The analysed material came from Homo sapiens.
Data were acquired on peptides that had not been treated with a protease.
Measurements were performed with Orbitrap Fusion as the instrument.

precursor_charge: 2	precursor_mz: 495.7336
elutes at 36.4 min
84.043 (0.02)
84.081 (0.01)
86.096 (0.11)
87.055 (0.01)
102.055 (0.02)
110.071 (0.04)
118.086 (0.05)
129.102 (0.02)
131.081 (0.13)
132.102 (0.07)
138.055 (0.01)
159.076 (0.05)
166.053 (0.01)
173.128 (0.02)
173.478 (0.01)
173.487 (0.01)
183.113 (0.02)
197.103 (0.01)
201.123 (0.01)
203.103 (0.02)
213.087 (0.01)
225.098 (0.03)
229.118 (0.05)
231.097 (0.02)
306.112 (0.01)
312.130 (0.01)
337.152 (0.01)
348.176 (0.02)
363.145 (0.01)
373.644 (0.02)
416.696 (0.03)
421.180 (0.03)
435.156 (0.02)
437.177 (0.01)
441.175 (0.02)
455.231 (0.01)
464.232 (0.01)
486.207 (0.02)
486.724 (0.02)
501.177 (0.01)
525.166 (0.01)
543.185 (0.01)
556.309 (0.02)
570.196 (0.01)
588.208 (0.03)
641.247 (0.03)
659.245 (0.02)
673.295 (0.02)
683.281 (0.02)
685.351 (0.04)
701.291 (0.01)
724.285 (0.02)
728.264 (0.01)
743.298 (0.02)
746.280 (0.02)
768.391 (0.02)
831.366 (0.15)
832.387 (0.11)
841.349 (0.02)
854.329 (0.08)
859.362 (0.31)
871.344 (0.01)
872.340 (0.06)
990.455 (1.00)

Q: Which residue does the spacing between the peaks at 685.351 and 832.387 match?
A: The gap is 147.036, which matches methionine (M) with oxidation, residue mass 147.035.

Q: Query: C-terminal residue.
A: That is leucine or isoleucine (L/I).

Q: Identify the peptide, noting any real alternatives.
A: SAM(ox)ESHSLL [very high, 99%]

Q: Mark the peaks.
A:
990.46: prec
859.36: b8
831.37: a8
131.08: a2
86.10: imm. L/I
832.39: y7
132.10: y1
159.08: b2
685.35: y6
110.07: imm. H
416.70: y7 2+
421.18: b8-H2O 2+
102.06: imm. E
746.28: b7
84.04: imm. E-H2O
841.35: b8-H2O
659.25: b6
556.31: y5
435.16: b4
373.64: b7 2+
768.39: y7-CH4SO
486.72: prec-H2O 2+
441.18: internal ESHS
501.18: internal M(ox)ESH
728.26: b7-H2O
306.11: b3
312.13: internal SHS

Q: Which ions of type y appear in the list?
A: y1, y5, y6 and y7.

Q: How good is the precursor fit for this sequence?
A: Theory gives m/z 495.7317; the error is then +3.9 ppm.

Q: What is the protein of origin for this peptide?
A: Ankyrin repeat domain-containing protein 46 (ANKRD46, Q86W74), residues 157 to 165.